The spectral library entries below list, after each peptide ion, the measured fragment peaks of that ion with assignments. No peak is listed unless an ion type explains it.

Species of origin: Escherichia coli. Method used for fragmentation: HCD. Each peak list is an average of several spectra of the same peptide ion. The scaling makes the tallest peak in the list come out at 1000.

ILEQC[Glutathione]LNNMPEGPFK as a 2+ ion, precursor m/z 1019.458
674.351:1000 <y6>
448.257:344 <y4>
1033.478:325 <y9>
199.181:250 <a2>
1146.564:237 <y10>
805.394:234 <y7>
227.176:222 <b2>
919.433:169 <y8>
328.223:117 <a3>
391.235:116 <y3>
230.114:103 <int(EQ-CO)>
1554.651:98 <y11>
147.113:84 <y1>
1010.464:82 <precursor-H2O^2>
240.098:78 <int(EQ-H2O)>
215.139:76 <int(LE-CO)>
656.343:72 <y6-H2O>
258.108:66 <int(EQ)>
356.220:65 <b3>
577.299:62 <y5>
1682.705:59 <y12>
243.135:54 <int(LE)>
371.193:51 <int(LEQ)>
787.385:49 <y7-H2O>
1016.455:49 <y9-NH3>
768.823:47 <y11-H2O^2>
227.102:45 <int(PE)>
902.414:44 <y8-NH3>
1811.755:43 <y13>
Conf.: 99%

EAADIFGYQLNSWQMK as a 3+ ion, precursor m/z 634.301
136.076:1000 <Y immonium>
793.367:163 <y6>
906.451:130 <y7>
369.141:125 <b4-H2O>
147.113:105 <y1>
159.092:102 <W immonium>
300.155:94 <int(ADI)>
679.323:80 <y5>
278.154:74 <y2>
704.329:55 <b7>
173.092:51 <a2>
482.226:49 <b5-H2O>
1017.483:49 <y8-NH3>
406.214:47 <y3>
776.340:46 <y6-NH3>
592.292:45 <y4>
258.109:42 <int(AAD)>
201.088:41 <b2>
Conf.: 99%

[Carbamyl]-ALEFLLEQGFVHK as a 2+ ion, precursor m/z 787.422
357.176:1000 <b3>
120.081:965 <F immonium>
228.135:752 <b2>
504.246:540 <b4>
957.520:538 <y8>
110.072:406 <H immonium>
1070.604:400 <y9>
129.103:367 <y1-H2O>
609.340:355 <y10^2>
844.434:303 <y7>
383.236:284 <y3>
284.172:280 <y2>
147.113:264 <y1>
200.140:257 <a2>
1217.662:222 <y10>
587.332:174 <y5>
266.160:168 <y2-H2O>
617.331:157 <b5>
1346.721:153 <y11>
Conf.: 99%

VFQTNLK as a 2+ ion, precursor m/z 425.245
86.097:1000 <L/I immonium>
72.081:952 <V immonium>
120.081:571 <F immonium>
200.140:474 <int(NL-CO)>
219.150:381 <a2>
129.102:214 <y1-H2O>
603.340:161 <y5>
147.113:155 <y1>
475.288:133 <y4>
586.322:127 <y5-NH3>
84.081:116 <K-NH3 immonium>
87.056:103 <N immonium>
750.416:101 <y6>
101.072:101 <Q immonium>
130.087:85 <y1-NH3>
84.045:80 <Q-NH3 immonium>
228.134:79 <int(NL)>
74.061:65 <T immonium>
585.338:65 <y5-H2O>
247.145:53 <b2>
375.708:51 <y6^2>
374.241:50 <y3>
276.134:46 <int(FQ)>
Conf.: 99%